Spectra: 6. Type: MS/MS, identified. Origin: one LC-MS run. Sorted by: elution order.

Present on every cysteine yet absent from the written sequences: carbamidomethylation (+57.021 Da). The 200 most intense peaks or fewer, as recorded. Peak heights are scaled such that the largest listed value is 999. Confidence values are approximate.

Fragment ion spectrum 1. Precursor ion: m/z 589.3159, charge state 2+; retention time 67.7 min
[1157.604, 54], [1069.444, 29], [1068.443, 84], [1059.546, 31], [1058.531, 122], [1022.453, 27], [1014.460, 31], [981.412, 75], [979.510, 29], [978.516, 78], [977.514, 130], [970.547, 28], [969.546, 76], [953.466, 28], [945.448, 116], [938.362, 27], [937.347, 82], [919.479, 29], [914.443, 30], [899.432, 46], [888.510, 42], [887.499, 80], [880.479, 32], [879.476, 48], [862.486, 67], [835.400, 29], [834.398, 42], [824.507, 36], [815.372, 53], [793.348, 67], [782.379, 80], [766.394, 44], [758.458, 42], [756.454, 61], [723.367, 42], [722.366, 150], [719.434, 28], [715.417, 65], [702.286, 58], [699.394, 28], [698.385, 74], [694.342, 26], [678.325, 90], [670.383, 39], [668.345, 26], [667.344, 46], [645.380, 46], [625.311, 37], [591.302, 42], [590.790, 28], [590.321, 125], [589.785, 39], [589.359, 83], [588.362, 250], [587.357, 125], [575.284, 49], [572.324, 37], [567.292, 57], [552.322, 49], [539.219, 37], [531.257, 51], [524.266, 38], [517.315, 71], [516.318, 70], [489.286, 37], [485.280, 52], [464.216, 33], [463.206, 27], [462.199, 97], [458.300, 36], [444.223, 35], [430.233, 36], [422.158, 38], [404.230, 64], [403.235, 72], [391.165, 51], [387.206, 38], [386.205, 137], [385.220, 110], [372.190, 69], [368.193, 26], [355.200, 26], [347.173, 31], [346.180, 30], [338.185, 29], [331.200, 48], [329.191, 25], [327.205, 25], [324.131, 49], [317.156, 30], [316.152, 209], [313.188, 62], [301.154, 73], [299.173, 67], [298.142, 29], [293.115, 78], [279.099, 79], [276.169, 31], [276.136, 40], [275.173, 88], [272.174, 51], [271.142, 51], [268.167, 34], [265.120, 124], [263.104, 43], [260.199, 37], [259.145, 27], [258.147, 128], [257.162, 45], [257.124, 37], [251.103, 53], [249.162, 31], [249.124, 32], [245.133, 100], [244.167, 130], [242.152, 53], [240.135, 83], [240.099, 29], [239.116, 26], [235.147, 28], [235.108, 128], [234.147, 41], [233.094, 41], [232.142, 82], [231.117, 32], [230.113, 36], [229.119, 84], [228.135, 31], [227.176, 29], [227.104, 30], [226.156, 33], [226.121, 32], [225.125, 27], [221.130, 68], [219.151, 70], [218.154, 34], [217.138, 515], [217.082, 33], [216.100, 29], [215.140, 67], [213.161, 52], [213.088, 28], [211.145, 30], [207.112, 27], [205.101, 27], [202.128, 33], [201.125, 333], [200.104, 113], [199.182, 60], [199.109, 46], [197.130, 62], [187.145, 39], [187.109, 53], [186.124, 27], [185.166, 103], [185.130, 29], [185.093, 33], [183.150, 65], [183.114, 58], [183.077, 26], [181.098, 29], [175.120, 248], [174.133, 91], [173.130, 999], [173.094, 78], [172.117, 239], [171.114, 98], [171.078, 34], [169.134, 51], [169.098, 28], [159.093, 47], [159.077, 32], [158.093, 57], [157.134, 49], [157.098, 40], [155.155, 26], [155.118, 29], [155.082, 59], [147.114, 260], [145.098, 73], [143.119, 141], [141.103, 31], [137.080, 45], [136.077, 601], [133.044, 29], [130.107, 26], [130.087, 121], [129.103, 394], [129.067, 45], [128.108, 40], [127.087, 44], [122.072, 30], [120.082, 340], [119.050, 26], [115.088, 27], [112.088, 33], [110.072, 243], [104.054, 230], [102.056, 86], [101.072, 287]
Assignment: SLDFQAIQQK
Match probability: 99%
Explained peaks:
173.13	a2
129.10	y1-H2O
120.08	imm F
201.13	b2
101.07	imm Q
147.11	y1
316.15	b3
386.21	y3-NH3
977.51	y8
258.15	y2-NH3
587.36	y5
130.09	y1-NH3
385.22	y3-H2O
462.20	internal DFQA
174.13	a2+i
275.17	y2
978.52	y8+i
698.39	y6-NH3
403.24	y3
516.32	y4
862.49	y7
715.42	y6
313.19	internal QAI
183.11	b2-H2O
391.17	internal DFQ
257.16	y2-H2O
387.21	y3-NH3+i
202.13	b2+i
347.17	internal FQA
317.16	b3+i
298.14	b3-H2O
699.39	y6-NH3+i
463.21	internal DFQA+i
130.11	y1-H2O+i

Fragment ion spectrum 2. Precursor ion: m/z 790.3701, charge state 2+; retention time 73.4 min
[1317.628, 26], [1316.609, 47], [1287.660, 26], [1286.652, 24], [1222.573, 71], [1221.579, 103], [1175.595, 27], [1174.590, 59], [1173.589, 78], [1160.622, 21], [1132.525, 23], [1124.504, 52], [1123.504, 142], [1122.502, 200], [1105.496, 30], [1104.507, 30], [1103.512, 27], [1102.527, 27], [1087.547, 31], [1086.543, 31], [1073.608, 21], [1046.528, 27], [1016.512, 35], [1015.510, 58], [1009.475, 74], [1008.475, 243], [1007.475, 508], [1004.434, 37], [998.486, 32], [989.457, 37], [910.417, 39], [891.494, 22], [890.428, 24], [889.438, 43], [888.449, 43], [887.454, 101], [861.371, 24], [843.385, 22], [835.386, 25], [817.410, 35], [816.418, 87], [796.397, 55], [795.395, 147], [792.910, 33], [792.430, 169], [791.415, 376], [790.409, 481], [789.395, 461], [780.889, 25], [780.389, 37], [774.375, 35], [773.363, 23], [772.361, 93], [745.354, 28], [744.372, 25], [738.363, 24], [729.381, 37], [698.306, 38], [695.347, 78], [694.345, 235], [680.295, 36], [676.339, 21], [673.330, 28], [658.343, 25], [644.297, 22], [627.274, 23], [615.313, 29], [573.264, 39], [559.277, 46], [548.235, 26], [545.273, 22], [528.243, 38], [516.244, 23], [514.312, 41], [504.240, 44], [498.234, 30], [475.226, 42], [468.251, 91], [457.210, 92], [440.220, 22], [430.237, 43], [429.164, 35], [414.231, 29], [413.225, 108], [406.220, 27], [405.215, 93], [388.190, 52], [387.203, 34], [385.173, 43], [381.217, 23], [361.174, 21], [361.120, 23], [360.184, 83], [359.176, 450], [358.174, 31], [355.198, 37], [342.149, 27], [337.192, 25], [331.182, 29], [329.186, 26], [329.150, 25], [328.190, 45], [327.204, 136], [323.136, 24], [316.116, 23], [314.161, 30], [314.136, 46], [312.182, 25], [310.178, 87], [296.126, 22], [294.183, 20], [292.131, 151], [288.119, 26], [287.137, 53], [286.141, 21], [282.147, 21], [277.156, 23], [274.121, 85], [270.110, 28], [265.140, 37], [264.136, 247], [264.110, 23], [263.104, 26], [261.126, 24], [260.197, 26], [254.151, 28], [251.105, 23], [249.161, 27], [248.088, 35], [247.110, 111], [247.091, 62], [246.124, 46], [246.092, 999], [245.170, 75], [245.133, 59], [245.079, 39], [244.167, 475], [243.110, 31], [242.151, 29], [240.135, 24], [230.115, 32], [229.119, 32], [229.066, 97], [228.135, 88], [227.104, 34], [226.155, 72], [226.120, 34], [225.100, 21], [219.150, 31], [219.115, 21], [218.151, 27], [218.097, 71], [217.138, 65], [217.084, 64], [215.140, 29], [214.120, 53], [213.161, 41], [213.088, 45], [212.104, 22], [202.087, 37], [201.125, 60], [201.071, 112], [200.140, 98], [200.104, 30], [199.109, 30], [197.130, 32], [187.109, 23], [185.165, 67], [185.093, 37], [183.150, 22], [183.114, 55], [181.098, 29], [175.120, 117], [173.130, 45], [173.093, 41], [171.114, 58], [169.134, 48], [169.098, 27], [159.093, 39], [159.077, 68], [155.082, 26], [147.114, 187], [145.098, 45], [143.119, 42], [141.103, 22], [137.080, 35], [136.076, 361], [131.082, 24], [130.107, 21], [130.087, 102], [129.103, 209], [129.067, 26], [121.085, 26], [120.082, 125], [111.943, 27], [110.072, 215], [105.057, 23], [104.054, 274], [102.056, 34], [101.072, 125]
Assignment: MNLVDPDTPESAYK
Match probability: 99%
Explained peaks:
246.09	b2
1007.48	y9
359.18	b3
136.08	imm Y
104.05	imm M
1008.48	y9+i
694.35	y6
129.10	y1-H2O
1122.50	y10
147.11	y1
795.40	y7
1123.50	y10+i
327.20	internal NLV
1221.58	y11
130.09	y1-NH3
200.14	internal NL-CO
229.07	b2-NH3
468.25	y4
228.14	internal NL
310.18	y2
695.35	y6+i
1009.48	y9+2i
218.10	a2
1222.57	y11+i
159.08	internal SA
185.17	internal LV-CO
217.08	internal DT
171.11	internal TP-CO
796.40	y7+i
1124.50	y10+2i
314.14	internal PDT
328.19	internal LVD
213.09	internal DP
504.24	y9²⁺
385.17	internal PESA
213.16	internal LV
910.42	y8
185.09	internal DP-CO
989.46	y9-H2O
137.08	imm Y+i
429.16	internal DPDT
102.06	imm E
227.10	internal PE
199.11	internal TP
181.10	internal TP-H2O
331.18	a3
270.11	internal ESA-H2O
342.15	b3-NH3
288.12	internal ESA
548.24	internal PESAY
131.08	internal SA-CO
381.22	y3
105.06	imm M+i
296.13	internal PDT-H2O
130.11	y1-H2O+i
676.34	y6-H2O
Likely interfering peptide: QYLSAQASAVEADPK, charge 2, m/z 789.40; its peaks: y2 244.17, b2 292.13, b3 405.22, y5 559.28, y6 658.34, y7 729.38, y8 816.42, y9 887.45, y10 1015.51, y11 1086.54, y12 1173.59

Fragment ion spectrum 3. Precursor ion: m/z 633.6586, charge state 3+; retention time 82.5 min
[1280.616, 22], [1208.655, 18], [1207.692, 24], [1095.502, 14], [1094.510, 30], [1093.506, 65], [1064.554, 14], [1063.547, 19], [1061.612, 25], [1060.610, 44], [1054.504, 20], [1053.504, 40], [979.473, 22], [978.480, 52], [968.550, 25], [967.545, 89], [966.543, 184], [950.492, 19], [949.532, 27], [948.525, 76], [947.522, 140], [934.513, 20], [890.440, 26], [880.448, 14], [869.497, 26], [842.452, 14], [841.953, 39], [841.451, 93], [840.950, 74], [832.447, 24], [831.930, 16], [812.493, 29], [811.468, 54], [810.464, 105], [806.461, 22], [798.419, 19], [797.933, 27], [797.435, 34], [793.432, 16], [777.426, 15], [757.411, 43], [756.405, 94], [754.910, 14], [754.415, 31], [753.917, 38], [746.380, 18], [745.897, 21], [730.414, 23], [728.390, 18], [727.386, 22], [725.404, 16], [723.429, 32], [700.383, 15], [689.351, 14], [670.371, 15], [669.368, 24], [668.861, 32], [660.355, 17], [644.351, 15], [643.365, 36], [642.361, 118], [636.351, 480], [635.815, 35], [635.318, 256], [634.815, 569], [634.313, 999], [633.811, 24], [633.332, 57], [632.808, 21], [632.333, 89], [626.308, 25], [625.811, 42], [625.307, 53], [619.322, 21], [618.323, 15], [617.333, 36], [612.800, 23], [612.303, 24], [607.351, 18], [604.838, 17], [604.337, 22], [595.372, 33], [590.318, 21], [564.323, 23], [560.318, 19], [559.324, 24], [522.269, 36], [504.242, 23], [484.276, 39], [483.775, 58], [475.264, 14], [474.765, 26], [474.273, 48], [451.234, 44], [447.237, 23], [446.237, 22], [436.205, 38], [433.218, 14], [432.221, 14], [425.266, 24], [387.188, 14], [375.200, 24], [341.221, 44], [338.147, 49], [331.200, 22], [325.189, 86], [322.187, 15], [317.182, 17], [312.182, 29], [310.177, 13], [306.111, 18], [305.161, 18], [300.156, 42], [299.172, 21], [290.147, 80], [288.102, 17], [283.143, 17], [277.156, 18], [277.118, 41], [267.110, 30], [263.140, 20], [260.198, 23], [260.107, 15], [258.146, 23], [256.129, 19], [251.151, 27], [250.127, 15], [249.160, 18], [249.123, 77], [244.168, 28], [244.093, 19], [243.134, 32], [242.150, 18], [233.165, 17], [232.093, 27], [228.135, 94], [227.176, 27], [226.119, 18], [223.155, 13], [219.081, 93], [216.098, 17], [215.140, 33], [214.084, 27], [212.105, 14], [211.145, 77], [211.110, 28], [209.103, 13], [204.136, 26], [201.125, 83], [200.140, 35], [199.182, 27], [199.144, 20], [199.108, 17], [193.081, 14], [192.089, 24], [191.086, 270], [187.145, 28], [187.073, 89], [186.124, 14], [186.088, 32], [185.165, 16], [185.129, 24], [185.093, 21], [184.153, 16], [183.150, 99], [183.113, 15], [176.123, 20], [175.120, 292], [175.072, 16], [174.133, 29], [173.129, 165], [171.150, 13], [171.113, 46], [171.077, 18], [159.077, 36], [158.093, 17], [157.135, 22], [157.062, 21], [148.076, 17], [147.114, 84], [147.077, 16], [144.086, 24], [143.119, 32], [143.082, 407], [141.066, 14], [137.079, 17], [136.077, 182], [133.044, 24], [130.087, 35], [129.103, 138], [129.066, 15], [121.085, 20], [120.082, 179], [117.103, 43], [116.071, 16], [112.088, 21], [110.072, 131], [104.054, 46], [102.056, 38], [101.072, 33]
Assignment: SMSSGLEFIHSQGIIHR
Match probability: 99%
Explained peaks:
175.12	y1
191.09	a2
120.08	imm F
947.52	y8
110.07	imm H
810.46	y7
219.08	b2
841.45	y15²⁺+i
948.53	y8+i
840.95	y15²⁺
811.47	y7+i
104.05	imm M
1060.61	y9
300.16	internal GLE
841.95	y15²⁺+2i
102.06	imm E
753.92	y13²⁺
797.44	y14²⁺
595.37	y5
101.07	imm Q
668.86	y11²⁺
723.43	y6
754.42	y13²⁺+i
312.18	y2
949.53	y8+2i
232.09	internal SSG
797.93	y14²⁺+i
214.08	internal SSG-H2O
1061.61	y9+i
669.37	y11²⁺+i
425.27	y3
192.09	a2+i
1207.69	y10
832.45	y15-NH3²⁺
258.15	internal SGL
604.34	y10²⁺
299.17	internal QGI
112.09	imm R-NH3
176.12	y1+i
121.09	imm F+i
306.11	b3
604.84	y10²⁺+i
158.09	y1-NH3
660.36	y11-NH3²⁺
288.10	b3-H2O
725.40	y12²⁺
793.43	y7-NH3
842.45	y15²⁺+3i
387.19	internal SGLE

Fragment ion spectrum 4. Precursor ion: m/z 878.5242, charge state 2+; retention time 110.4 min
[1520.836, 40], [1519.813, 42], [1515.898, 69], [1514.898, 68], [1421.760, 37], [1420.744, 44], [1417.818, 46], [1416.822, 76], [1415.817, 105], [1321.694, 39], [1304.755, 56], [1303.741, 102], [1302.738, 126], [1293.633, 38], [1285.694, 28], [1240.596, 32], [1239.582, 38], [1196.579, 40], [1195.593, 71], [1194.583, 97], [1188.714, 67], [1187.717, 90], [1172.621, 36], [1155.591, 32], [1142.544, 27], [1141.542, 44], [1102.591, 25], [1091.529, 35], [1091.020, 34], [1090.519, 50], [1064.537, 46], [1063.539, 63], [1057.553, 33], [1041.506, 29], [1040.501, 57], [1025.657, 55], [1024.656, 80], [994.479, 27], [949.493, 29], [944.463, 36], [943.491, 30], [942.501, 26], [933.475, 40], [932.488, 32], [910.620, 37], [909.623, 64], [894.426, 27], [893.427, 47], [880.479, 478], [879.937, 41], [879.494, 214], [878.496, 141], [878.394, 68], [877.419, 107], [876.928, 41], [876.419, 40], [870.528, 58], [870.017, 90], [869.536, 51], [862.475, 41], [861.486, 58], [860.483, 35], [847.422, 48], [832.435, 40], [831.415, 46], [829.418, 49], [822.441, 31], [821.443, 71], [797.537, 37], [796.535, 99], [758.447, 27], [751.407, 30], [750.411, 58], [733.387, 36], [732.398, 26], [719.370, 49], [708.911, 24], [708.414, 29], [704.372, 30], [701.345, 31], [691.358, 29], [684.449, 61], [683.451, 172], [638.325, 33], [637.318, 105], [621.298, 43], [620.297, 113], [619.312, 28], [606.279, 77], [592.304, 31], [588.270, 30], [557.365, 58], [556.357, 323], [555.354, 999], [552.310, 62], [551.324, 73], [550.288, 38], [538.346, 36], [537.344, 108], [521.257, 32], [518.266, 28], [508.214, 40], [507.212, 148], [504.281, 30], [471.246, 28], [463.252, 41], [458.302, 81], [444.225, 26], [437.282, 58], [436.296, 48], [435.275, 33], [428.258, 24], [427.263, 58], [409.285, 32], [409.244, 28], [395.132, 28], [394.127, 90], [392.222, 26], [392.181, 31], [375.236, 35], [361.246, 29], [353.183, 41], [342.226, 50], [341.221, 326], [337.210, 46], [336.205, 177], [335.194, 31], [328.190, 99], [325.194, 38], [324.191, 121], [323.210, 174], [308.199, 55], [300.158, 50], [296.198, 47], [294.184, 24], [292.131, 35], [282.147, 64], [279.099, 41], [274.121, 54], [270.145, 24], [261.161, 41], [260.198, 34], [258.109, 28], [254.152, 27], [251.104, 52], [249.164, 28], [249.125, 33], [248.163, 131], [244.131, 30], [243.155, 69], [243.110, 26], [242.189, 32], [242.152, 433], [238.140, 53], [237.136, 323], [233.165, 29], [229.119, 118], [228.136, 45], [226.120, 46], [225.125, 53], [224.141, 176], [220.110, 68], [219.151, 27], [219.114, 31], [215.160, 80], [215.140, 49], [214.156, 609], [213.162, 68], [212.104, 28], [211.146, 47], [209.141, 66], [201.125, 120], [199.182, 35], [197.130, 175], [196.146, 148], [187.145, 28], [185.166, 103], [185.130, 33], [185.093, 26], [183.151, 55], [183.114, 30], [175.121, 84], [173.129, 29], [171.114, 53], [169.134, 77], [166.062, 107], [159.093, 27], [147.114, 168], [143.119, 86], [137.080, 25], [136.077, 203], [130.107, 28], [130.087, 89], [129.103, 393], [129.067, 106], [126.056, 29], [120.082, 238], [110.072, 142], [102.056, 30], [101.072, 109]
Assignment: QIVIDYDIIKPPITK
Match probability: 99%
Explained peaks:
555.35	y5
214.16	a2
242.15	b2
129.10	y1-H2O
341.22	b3
556.36	y5+i
136.08	imm Y
224.14	b2-H2O
197.13	internal IT-H2O
323.21	b3-H2O
683.45	y6
147.11	y1
507.21	internal IDYD
248.16	y2
1302.74	y11
324.19	b3-NH3
201.13	internal ID-CO
229.12	internal ID
101.07	a1
537.34	y5-H2O
1415.82	y12
185.17	internal IV-CO
1303.74	y11+i
328.19	internal VID
796.54	y7
1187.72	y10
870.02	precursor-NH3²⁺
394.13	internal DYD
130.09	y1-NH3
458.30	y4
1024.66	y9
215.16	a2+i
1416.82	y12+i
551.32	b5-H2O
243.16	b2+i
1515.90	y13+i
1514.90	y13
213.16	internal IV
1188.71	y10+i
909.62	y8
552.31	b5-NH3
684.45	y6+i
557.37	y5+2i
437.28	b4-NH3
1304.76	y11+2i
1025.66	y9+i
183.15	internal PI-CO
308.20	internal PPI
225.13	b2-NH3
251.10	internal DY-CO
342.23	b3+i
829.42	b7-H2O
215.14	internal IT
847.42	b7
436.30	b4-H2O
211.15	internal PI
1417.82	y12+2i
279.10	internal DY
508.21	internal IDYD+i
325.19	b3-NH3+i
910.62	y8+i
797.54	y7+i
538.35	y5-H2O+i
242.19	internal IK
943.49	b8-NH3
361.25	y3
708.41	y12²⁺
130.11	y1-H2O+i
395.13	internal DYD+i
249.16	y2+i
187.15	internal IT-CO
732.40	b6
942.50	b8-H2O
137.08	imm Y+i
708.91	y12²⁺+i

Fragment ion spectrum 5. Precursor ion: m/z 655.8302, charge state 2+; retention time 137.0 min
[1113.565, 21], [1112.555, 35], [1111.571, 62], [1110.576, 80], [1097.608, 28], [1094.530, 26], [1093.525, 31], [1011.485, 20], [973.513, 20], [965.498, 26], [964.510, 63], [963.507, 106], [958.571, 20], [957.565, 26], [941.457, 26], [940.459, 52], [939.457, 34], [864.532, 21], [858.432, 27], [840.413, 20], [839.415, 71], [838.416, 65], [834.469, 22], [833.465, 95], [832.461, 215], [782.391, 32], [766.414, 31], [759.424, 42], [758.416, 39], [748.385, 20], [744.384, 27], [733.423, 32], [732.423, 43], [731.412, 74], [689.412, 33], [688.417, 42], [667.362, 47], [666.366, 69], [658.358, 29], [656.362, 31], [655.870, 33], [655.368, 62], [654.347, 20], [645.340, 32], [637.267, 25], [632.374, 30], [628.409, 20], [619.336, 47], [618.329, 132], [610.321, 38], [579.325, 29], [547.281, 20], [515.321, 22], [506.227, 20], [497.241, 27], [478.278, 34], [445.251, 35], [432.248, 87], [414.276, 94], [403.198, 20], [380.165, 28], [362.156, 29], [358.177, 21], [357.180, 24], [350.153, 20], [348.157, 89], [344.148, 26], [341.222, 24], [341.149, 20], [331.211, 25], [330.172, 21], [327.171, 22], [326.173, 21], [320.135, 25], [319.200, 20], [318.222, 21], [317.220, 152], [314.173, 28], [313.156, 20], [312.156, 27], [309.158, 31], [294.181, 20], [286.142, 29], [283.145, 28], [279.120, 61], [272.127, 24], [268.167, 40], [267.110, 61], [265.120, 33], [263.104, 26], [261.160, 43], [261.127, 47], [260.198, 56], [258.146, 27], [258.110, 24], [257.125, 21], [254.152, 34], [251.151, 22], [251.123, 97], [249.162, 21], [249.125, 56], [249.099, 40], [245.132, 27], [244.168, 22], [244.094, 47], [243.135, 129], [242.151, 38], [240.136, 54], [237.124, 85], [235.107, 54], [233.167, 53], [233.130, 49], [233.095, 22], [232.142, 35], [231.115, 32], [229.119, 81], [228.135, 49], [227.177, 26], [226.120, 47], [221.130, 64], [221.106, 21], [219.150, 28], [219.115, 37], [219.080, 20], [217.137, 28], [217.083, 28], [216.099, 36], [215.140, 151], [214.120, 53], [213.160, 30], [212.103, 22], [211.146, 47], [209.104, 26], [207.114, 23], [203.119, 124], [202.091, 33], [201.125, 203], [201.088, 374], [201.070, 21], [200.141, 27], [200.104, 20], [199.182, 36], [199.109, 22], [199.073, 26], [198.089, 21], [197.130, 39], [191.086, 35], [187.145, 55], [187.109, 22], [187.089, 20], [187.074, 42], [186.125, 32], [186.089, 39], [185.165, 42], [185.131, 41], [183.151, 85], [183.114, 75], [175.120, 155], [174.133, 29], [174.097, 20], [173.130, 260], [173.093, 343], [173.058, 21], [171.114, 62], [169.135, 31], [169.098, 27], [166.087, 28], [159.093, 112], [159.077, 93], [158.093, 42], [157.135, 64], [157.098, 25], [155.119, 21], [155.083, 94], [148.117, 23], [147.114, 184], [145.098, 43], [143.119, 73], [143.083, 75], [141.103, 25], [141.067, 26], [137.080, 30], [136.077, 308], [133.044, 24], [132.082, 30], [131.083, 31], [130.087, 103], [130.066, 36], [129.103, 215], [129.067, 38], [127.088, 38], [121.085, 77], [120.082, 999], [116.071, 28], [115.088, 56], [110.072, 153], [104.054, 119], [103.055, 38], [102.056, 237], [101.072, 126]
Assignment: AEFMTLWDGLK
Match probability: 99%
Explained peaks:
120.08	imm F
201.09	b2
173.09	a2
102.06	imm E
832.46	y7
129.10	y1-H2O
147.11	y1
317.22	y3
618.33	y5
104.05	imm M
159.09	imm W
963.51	y8
130.09	y1-NH3
833.47	y7+i
348.16	b3
432.25	y4
1110.58	y9
121.09	imm F+i
731.41	y6
964.51	y8+i
1111.57	y9+i
260.20	y2
619.34	y5+i
202.09	b2+i
362.16	internal FMT-H2O
286.14	internal DGL
380.17	internal FMT
148.12	y1+i
834.47	y7+2i
318.22	y3+i
174.10	a2+i
547.28	y9-NH3²⁺

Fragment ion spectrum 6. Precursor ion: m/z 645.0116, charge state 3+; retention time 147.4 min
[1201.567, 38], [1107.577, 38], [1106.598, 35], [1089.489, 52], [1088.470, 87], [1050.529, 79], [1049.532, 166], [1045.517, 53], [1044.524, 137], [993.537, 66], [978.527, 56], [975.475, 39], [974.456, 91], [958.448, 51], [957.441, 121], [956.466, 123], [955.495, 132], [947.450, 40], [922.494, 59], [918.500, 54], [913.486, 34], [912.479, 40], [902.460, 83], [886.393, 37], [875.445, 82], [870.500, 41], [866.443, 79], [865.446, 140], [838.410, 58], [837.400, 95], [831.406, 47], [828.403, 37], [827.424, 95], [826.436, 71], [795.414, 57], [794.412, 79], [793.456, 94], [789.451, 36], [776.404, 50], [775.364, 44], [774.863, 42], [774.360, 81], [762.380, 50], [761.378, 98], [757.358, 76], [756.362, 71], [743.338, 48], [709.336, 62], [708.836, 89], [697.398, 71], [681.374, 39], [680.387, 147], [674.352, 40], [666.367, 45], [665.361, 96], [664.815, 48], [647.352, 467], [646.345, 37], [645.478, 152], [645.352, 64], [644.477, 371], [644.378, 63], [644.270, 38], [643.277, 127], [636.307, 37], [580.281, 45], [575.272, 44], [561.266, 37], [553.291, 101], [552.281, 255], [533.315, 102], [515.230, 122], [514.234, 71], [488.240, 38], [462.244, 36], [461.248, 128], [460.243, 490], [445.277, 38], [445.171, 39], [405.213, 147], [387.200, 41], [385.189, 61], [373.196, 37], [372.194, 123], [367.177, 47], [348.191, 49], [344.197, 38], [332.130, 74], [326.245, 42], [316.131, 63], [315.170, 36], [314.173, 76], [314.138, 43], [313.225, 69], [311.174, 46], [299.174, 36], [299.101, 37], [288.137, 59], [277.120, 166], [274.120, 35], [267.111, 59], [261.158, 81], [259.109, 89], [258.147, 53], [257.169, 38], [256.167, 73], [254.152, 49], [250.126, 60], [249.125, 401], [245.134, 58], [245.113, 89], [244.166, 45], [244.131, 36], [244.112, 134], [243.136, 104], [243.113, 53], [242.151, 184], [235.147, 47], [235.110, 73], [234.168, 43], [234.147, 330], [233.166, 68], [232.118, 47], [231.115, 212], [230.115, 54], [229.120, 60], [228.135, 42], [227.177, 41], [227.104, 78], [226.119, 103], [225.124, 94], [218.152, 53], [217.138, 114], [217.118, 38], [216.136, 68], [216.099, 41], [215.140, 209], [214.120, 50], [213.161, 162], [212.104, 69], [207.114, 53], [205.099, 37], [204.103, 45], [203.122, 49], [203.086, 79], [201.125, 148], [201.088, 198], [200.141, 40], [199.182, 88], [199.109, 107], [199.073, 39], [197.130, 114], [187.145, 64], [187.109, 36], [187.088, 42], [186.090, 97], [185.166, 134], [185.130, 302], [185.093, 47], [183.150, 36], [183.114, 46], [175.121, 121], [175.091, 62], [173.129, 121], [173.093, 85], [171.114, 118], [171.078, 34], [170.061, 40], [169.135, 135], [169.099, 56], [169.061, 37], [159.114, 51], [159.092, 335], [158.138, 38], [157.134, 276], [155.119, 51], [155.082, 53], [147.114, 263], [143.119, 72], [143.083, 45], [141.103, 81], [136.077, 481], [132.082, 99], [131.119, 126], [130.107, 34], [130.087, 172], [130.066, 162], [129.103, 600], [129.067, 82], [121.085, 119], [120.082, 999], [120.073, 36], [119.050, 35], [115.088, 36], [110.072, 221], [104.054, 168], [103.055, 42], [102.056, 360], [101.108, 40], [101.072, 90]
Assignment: KLAPTWEELAEIFGSNK
Match probability: 99%
Explained peaks:
120.08	imm F
129.10	y1-H2O
647.35	y6-H2O
102.06	imm E
159.09	imm W
147.11	y1
552.28	y5
130.09	y1-NH3
405.21	y4
680.39	b6-NH3
865.45	y8
955.50	b8
643.28	internal PTWEE
121.09	imm F+i
197.13	b4-NH3²⁺
665.36	y6
261.16	y2
866.44	y8+i
794.41	y7
314.17	internal ELA
256.17	b5²⁺
514.23	internal PTWE
697.40	b6
756.36	internal PTWEEL
313.23	b3
385.19	internal PTW
795.41	y7+i
978.53	y9
776.40	y7-H2O
348.19	y3
367.18	internal PTW-H2O
666.37	y6+i
387.20	y4-H2O
101.11	a1
1107.58	y10
244.13	y2-NH3
130.11	y1-H2O+i

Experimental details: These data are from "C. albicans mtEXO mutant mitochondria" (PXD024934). Sample: Candida albicans. Sample details: material: isolated mitochondria; extract: FASP trypsin digest. The protein sample was treated with trypsin for digestion. Fragmentation by HCD; spectra measured on LTQ Orbitrap Elite.